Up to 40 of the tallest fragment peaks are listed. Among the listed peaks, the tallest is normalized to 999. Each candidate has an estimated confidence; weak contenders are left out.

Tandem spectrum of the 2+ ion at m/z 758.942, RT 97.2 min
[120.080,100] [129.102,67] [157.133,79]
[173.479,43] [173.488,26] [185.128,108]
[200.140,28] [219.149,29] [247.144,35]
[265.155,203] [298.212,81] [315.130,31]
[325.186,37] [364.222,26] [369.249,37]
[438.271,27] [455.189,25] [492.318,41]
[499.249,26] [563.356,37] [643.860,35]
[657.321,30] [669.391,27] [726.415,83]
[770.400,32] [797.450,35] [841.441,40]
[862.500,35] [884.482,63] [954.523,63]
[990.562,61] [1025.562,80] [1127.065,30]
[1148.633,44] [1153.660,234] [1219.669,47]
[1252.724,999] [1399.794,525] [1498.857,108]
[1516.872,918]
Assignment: ALIASAGADALAKVFV, 0.99
PTMs: none
Molecular formula: C70H117N17O20
Calculated mass: 1515.8661 Da
Intensity explained: 85%
Backbone bonds with an ion: 12 of 15
Protein: Striatin-4 (STRN4, Q9NRL3)
Protein's organism: Homo sapiens
Precursor neutral mass: 1515.869 Da
Order not shown by the fragments: A1-L2, S5-A6, G7-A8
Explained peaks:
[120.080,100](F immonium) [129.102,67](unassigned) [157.133,79](a(2))
[173.479,43](unassigned) [173.488,26](unassigned) [185.128,108](b(2))
[200.140,28](internal AK) [219.149,29](unassigned) [247.144,35](y(2)-H2O)
[265.155,203](y(2)) [298.212,81](b(3)) [315.130,31](internal AGAD)
[325.186,37](unassigned) [364.222,26](y(3)) [369.249,37](b(4))
[438.271,27](b(5)-H2O) [455.189,25](unassigned) [492.318,41](y(4))
[499.249,26](unassigned) [563.356,37](y(5)) [643.860,35](unassigned)
[657.321,30](unassigned) [669.391,27](unassigned) [726.415,83](unassigned)
[770.400,32](b(9)) [797.450,35](unassigned) [841.441,40](b(10))
[862.500,35](y(8)) [884.482,63](unassigned) [954.523,63](b(11))
[990.562,61](y(10)) [1025.562,80](b(12)) [1127.065,30](unassigned)
[1148.633,44](y(12)) [1153.660,234](b(13)) [1219.669,47](y(13))
[1252.724,999](b(14)) [1399.794,525](b(15)) [1498.857,108](unassigned)
[1516.872,918](precursor)

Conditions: The sample was obtained from Homo sapiens. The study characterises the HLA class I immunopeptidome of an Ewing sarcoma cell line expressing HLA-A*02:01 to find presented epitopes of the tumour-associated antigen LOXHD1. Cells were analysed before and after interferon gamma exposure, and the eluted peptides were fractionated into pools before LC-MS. Conditions of this sample: run type: fraction series; strain: SK-N-MC expressing HLA-A*02:01; material: cells; health: Ewing sarcoma; treatment: untreated; extract: HLA class I peptides (bb7.2 immunoprecipitation); fraction: 4. The peptides were measured without protease digestion. Spectra from Orbitrap Fusion.